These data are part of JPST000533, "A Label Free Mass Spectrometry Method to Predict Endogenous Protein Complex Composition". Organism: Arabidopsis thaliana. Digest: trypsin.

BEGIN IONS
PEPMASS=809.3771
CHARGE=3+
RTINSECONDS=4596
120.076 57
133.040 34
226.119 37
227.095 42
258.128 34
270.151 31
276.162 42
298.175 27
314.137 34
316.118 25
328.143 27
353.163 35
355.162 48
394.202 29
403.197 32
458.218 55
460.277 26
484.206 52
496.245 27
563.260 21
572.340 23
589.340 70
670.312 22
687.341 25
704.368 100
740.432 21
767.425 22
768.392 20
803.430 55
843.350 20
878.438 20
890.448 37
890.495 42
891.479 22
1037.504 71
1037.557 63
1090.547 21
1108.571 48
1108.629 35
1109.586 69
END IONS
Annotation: 276.162 y2; 298.175 int LSP; 314.137 int SPE; 316.118 int DEA; 355.162 b4-H2O; 589.340 y5; 687.341 y6-NH3; 704.368 y6; 803.430 y7; 890.448 y8; 1090.547 y10-H2O; 1108.571 y10
Candidate: GDLSPEVC(cam)SNC(cam)VAFSVDEALTR
Estimated probability: 90%
Competing matches: n/a
Mods: carbamidomethylation on C8 and carbamidomethylation on C11 | Molecular formula: C100H160N28O38S2 | Share of listed intensity explained: 35% | Bond coverage: 6 of 21 | Neutral mass: 2425.109 Da